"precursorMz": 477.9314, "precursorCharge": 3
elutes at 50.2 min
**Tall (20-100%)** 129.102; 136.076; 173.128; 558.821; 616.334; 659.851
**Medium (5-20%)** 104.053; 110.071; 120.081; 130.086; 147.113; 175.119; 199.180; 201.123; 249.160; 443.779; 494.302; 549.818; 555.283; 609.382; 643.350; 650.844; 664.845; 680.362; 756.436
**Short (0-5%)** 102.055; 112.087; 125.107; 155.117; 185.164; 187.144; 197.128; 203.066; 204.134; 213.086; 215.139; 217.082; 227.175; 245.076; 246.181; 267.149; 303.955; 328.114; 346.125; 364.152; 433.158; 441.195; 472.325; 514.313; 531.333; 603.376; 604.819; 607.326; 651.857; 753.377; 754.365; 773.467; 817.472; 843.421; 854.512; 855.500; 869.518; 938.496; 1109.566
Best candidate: LSDETLLEISRR, probability 99%
Molecular formula: C60H106N18O22 | Theoretical neutral mass: 1430.7729 Da | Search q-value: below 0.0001 | From protein: Hexokinase-2 (Hk2, O08528) | Position in protein: 31-42 | Order not shown by the fragments: L7-E8, I9-R11
Fragment matches: imm E 102.055, imm R-NH3 112.087, a2 173.128, y1 175.119, int TL-CO 187.144, int TL-H2O 197.128, int LL-CO 199.180, b2 201.123, int SD 203.066, int TL 215.139, int DE-CO 217.082, int LL 227.175, int DE 245.076, int DET-H2O 328.114, int DET 346.125, int SDET 433.158, y7 2+ 443.779, y8 2+ 494.302, y4-NH3 514.313, y4 531.333, y9-H2O 2+ 549.818, y9 2+ 558.821, y10-H2O 2+ 607.326, y10 2+ 616.334, y5-NH3 643.350, y11-H2O 2+ 650.844, y11 2+ 659.851, y6-NH3 756.436, y6 773.467, y7-NH3 869.518

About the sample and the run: The specimen is from Mus musculus. Peptides were produced with trypsin as the protease. Instrument and fragmentation method: Q Exactive HF, HCD.